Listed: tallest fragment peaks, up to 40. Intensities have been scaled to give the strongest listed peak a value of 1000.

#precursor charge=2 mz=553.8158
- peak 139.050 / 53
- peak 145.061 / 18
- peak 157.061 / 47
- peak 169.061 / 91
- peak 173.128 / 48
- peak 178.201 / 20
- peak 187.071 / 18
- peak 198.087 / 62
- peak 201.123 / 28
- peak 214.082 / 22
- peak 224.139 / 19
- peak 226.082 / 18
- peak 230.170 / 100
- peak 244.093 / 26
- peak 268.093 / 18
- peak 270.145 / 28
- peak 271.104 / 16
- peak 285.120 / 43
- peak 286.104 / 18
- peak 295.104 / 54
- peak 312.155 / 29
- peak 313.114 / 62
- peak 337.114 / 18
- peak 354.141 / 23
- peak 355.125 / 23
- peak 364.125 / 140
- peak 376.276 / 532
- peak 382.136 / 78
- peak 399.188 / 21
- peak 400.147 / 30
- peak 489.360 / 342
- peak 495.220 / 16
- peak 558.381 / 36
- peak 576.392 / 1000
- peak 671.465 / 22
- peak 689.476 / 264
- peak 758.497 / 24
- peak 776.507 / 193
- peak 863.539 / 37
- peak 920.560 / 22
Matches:
- EGGSSLSIK[+229.1629] - confident, 99%
Calculated mass: 1105.6182 Da; Precursor error: -1.0 ppm; Bond coverage: 7 of 8; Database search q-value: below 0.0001; From protein: Insulin receptor (Insr, P15208); Species: Mus musculus; Measured neutral mass: 1105.617 Da; Stretches of unproven order: E1-G2
Assignments: 376.276 -> y1+ +K[+229.1629], 489.360 -> y2+ +I, 576.392 -> y3+ +S, 689.476 -> y4+ +L, 776.507 -> y5+ +S, 863.539 -> y6+ +S, 920.560 -> y7+ +G, 187.071 -> b2+ +EG, 244.093 -> b3+ +G, 558.381 -> y3-H2O+, 671.465 -> y4-H2O+, 758.497 -> y5-H2O+, 169.061 -> b2-H2O+, 226.082 -> b3-H2O+, 313.114 -> b4-H2O+, 400.147 -> b5-H2O+, 145.061 -> internal GS, 173.128 -> internal SL-CO, 201.123 -> internal SL, 230.170 -> cleaved tag

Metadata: organism=Mus musculus. The sample: run type: fraction series; material: liver; genotype: Hlcs floxed; time: 24 h fasted; tmt mix: eGFP-injected control and iCre-injected Hlcs liver knockout; fraction: 20. Proteolysis: trypsin. Acquisition details: instrument Orbitrap Fusion Lumos, fragmentation HCD.